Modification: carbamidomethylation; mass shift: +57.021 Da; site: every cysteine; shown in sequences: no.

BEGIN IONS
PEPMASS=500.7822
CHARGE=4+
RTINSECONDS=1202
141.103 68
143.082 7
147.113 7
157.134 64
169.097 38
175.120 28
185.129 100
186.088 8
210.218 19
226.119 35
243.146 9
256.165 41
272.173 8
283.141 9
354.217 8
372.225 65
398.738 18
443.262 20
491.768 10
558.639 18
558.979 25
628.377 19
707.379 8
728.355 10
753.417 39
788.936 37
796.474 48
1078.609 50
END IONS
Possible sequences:
  LAAAPAGGANKPNAPAGKAPGAK, 99%
PTMs: none; Formula: C87H146N28O26; Theoretical neutral mass: 1999.0963 Da; Precursor error: +1.7 ppm; Share of listed intensity explained: 90%; Precursor neutral mass: 1999.100 Da; Stretches of unproven order: L1-A2, G7-K11, P12-A14, P15-A16, G17-K18, P20-A22
Fragment annotation:
y1 +K: 147.113
y4 +PGA: 372.225
y5 +A: 443.262
y7 +GK: 628.377
y9 +PA: 796.474
y9²⁺: 398.738
y12 +PNA: 1078.609
y17²⁺: 753.417
y18²⁺ +A: 788.936
y19³⁺ +P: 558.639
b2 +LA: 185.129
b3 +A: 256.165
y4-H2O: 354.217
a2: 157.134
internal AP-CO: 141.103
internal AA: 143.082
internal AP: 169.097
internal AN: 186.088
internal PAG: 226.119
internal NK: 243.146
internal PNA: 283.141
y19³⁺ isotope: 558.979

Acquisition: The analysed material came from Toxoplasma gondii RH. Tachyzoites grown in HFF with 160 µM biotin for 18 h, lysed in RIPA; streptavidin magnetic bead capture, stringent washes, on-bead trypsin digestion; nanoLC-MS/MS on CSH C18 (2 h gradient), Q Exactive HF. Experimental condition: strain: RH; material: tachyzoites (purified from human foreskin fibroblasts); treatment: biotin 160 µM; time: 18 h; medium: D10 medium on human foreskin fibroblasts; extract: streptavidin pull-down of biotinylated proteins, on-bead trypsin digest. Protease for the digest: trypsin.